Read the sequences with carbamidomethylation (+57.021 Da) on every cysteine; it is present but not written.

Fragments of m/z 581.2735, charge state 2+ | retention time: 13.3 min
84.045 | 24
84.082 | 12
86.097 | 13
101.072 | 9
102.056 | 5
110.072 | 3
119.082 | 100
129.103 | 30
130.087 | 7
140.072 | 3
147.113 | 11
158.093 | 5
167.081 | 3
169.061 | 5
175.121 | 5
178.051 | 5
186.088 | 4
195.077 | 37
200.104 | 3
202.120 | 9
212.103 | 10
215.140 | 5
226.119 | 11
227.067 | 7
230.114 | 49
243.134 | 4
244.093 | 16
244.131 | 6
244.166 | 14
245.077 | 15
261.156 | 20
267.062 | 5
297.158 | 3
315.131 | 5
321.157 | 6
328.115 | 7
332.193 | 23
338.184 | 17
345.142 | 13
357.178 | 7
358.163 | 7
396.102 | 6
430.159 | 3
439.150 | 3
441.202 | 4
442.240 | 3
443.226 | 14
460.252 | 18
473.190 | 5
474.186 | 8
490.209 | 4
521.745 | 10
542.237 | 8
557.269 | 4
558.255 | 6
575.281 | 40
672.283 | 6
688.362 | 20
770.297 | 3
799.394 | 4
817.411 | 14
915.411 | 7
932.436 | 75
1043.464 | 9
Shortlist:
1. TQDEIDQANK (99%)
Modified residues: none | Explained intensity: 69% | Cleavages seen: 8 of 9 | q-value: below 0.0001 | Precursor neutral mass: 1160.532 Da | Residues the ladder does not order: T1-Q2
Peak identities: 147.113 -> y1 | 261.156 -> y2 | 332.193 -> y3 | 460.252 -> y4 | 575.281 -> y5 | 688.362 -> y6 | 817.411 -> y7 | 932.436 -> y8 | 230.114 -> b2 | 345.142 -> b3 | 474.186 -> b4 | 129.103 -> y1-18 | 130.087 -> y1-17 | 244.131 -> y2-17 | 442.240 -> y4-18 | 443.226 -> y4-17 | 557.269 -> y5-18 | 558.255 -> y5-17 | 799.394 -> y7-18 | 915.411 -> y8-17 | 1043.464 -> y9-17 | 521.745 -> y9-18^2 | 212.103 -> b2-18 | 328.115 -> b3-17 | 202.120 -> a2 | 158.093 -> int. AN-28 | 186.088 -> int. AN | 200.104 -> int. QA | 215.140 -> int. EI-28 | 227.067 -> int. DE-18 | 243.134 -> int. EI | 244.093 -> int. QD | 245.077 -> int. DE | 315.131 -> int. DQA | 357.178 -> int. IDQ | 358.163 -> int. DEI | 473.190 -> int. DEID | 84.045 -> immonium E-18 | 84.082 -> immonium K-17 | 86.097 -> immonium L/I | 101.072 -> immonium Q | 102.056 -> immonium E

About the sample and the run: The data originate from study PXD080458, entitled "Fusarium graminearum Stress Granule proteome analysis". Source species: Fusarium graminearum. For digestion, trypsin was used. MS used: Q Exactive.